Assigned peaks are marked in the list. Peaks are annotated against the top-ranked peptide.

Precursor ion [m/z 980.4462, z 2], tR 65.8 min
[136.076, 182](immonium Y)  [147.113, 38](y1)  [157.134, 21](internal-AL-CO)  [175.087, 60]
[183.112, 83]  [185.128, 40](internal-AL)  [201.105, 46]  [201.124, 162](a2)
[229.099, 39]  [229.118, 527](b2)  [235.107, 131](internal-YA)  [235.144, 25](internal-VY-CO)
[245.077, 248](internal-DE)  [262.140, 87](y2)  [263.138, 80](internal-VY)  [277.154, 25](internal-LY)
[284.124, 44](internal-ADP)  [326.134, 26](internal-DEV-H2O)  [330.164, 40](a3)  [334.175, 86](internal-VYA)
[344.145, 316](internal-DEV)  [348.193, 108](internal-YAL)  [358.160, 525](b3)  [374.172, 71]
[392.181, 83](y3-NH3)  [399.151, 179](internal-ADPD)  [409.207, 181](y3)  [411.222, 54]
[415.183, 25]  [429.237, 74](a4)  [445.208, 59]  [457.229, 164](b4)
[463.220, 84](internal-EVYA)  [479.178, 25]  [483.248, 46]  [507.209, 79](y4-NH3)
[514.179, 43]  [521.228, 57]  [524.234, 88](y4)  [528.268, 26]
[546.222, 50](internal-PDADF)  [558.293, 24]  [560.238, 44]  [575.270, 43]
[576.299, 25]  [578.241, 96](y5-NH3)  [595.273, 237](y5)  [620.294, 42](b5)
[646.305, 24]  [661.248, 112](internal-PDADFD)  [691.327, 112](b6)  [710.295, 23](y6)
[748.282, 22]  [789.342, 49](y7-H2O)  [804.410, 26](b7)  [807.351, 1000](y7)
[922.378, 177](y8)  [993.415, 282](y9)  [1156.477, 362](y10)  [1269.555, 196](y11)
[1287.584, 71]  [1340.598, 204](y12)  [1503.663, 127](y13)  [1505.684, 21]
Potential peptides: {"LDEVYALYADPDADFDK": "99%"}
Modifications: none
Elemental formula: C89H126N18O32
Monoisotopic mass: 1958.8786 Da
Precursor error: -0.4 ppm
Intensity explained: 88%
Bonds covered: 15 of 16
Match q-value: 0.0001
Protein match: Energy-dependent translational throttle protein EttA (ettA, P0A9W4)
Observed mass: 1958.878 Da
Stretches of unproven order: L1-D2

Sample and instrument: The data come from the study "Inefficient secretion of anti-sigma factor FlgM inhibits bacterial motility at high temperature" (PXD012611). Sample source (organism): Escherichia coli. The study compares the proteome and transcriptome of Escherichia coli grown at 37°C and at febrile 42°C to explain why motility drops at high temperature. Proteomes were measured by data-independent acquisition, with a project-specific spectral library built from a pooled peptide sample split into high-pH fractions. Conditions of this sample: run type: fraction series; material: cells; pool: peptides of all growth temperatures (37°C and 42°C); extract: high pH reversed-phase peptide fraction. The sample was digested using trypsin. The mass spectrometer used for acquisition was Q Exactive.